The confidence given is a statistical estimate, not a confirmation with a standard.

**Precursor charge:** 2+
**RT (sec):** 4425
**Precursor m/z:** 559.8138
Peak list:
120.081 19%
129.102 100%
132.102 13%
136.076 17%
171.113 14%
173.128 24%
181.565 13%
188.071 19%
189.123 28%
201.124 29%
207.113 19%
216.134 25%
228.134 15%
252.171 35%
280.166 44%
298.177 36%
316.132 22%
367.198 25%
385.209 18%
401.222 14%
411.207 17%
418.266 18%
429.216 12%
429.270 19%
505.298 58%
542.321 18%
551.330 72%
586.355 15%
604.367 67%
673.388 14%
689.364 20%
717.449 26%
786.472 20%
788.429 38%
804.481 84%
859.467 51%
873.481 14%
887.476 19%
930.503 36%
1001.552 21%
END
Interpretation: KDFLAGGVAAAV
Match confidence: 0.90
Modified residues: none
Species: Homo sapiens
Observed mass: 1117.613 Da
Order taken from the database: K1-G7, A11-V12
Assigned peaks: y2+ = 189.123, b7+ = 689.364, b8+ = 788.429, b9+ = 859.467, b10+ = 930.503, y2-H2O+ = 171.113, a2+ = 216.134, int. GVA = 228.134, Imm-F = 120.081

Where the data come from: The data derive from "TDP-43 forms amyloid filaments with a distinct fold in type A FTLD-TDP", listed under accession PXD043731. The specimen is from Homo sapiens. Proteins were proteolysed with chymotrypsin. Recorded with HCD fragmentation (instrument: Orbitrap Eclipse).